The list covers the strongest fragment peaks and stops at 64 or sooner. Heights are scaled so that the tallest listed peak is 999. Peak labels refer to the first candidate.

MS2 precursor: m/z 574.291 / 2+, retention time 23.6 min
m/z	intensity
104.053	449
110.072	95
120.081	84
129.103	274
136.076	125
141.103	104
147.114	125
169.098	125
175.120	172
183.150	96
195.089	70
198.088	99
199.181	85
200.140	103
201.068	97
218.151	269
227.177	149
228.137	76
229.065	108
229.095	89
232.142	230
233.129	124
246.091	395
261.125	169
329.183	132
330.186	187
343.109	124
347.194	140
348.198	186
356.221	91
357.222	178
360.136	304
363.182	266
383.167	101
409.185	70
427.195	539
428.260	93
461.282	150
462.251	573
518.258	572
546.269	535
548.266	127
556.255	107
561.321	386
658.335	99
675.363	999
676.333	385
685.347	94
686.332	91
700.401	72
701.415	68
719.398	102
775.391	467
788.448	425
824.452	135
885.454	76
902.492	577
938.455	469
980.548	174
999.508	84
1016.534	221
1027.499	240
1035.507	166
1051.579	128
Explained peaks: y6 at 675.363, y8 at 902.492, y4 at 462.251, M immonium at 104.053, y7 at 788.448, b2 at 246.091, y5 at 561.321, b3 at 360.136, y3 at 363.182, y2 at 232.142, y9 at 1016.534, internal VVM at 330.186, y1 at 175.120, b3-17 at 343.109, b2-17 at 229.065, internal NL-28 at 200.140, y6-17 at 658.335, b6 at 686.332, internal NN at 229.095, y9-17 at 999.508, internal NL at 228.137
Proposed peptides: {"MNNLNVVMGR": "99%"}
Chemical formula: C46H82N16O14S2
Matched intensity: 44%
Bonds covered: 9 of 9
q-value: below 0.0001
Protein: Conserved hypothetical archaeal protein (MMP1521, Q6LX32)
Species: Methanococcus maripaludis
Observed mass: 1146.567 Da
Stretches of unproven order: none

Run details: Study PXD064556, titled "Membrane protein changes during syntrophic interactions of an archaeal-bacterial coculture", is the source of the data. Species listed for the study: Nitratidesulfovibrio vulgaris str. Hildenborough and Methanococcus maripaludis S2. The sample: material: whole cells; medium: CCMA medium, anaerobic, 37 °C; time: stationary phase. Digestion: trypsin. The spectra come from Orbitrap Exploris 480, and fragmentation was by HCD.